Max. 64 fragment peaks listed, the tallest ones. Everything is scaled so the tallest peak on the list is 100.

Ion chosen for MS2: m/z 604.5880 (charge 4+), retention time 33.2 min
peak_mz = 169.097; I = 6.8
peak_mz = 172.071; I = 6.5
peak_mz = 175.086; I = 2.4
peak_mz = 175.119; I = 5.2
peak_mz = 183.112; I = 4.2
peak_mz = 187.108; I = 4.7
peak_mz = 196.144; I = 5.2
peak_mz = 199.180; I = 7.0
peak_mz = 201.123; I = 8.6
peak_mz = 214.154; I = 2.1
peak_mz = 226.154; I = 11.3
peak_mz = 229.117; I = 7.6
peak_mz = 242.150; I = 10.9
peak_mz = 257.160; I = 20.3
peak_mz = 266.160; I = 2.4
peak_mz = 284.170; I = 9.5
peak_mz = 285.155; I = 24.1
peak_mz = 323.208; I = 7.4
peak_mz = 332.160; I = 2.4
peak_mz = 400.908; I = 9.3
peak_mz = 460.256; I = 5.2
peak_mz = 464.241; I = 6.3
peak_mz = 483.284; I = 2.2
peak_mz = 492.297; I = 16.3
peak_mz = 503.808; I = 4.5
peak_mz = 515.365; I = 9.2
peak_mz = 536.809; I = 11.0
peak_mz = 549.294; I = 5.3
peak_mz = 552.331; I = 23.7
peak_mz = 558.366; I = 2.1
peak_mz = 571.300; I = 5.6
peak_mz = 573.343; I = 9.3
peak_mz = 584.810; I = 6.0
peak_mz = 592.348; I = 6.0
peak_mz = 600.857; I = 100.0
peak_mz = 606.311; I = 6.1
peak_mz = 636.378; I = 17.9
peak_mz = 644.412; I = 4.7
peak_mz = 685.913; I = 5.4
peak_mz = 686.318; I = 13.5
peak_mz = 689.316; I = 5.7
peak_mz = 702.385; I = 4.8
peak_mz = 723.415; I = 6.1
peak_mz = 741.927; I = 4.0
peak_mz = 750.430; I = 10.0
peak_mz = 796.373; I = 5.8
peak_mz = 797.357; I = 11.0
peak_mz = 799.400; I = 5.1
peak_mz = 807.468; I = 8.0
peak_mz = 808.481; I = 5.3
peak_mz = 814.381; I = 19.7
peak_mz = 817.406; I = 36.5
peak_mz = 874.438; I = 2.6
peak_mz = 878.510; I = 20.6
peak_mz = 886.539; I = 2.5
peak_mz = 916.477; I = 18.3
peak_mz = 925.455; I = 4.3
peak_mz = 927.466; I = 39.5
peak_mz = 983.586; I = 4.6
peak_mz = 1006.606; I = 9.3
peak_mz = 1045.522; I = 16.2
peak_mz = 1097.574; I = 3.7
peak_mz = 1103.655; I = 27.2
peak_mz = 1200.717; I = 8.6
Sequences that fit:
1. KPFSIEDVEVAPPKAYEVRIK 99%
Molecular formula: C112H179N27O32 | Theoretical neutral mass: 2414.3209 Da | Mass error: +0.8 ppm | Cleavages seen: 15 of 20 | From protein: All-trans-retinol dehydrogenase [NAD(+)] ADH1B (ADH1B, P00325) | Location: 20-40 | Species: Homo sapiens | Stretches of unproven order: K1-P2, F3-S4, V18-K21
Matched peaks: [(515.365, "y4"), (644.412, "y5"), (807.468, "y6"), (878.510, "y7"), (1006.606, "y8"), (503.808, "y8(2+)"), (1103.655, "y9"), (552.331, "y9(2+)"), (1200.717, "y10"), (600.857, "y10(2+)"), (400.908, "y10(3+)"), (636.378, "y11(2+)"), (685.913, "y12(2+)"), (750.430, "y13(2+)"), (226.154, "b2"), (460.256, "b4"), (573.343, "b5"), (702.385, "b6"), (817.406, "b7"), (916.477, "b8"), (1045.522, "b9"), (592.348, "y10-NH3(2+)"), (741.927, "y13-NH3(2+)"), (799.400, "b7-H2O"), (169.097, "int(AP)"), (183.112, "int(SI-H2O)"), (201.123, "int(SI)"), (229.117, "int(VE)"), (323.208, "int(PPK)"), (332.160, "int(PFS)"), (689.316, "int(PFSIED)")]

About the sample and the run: Species: Homo sapiens. The sample: material: lung tissue; clinical group: adjacent non-tumor lung; method: label-free LC-MS/MS, Q Exactive, basic reversed-phase fractionation; fraction: bRPLC fraction 02. Proteins were subjected to digestion with trypsin. Fragmentation type: HCD.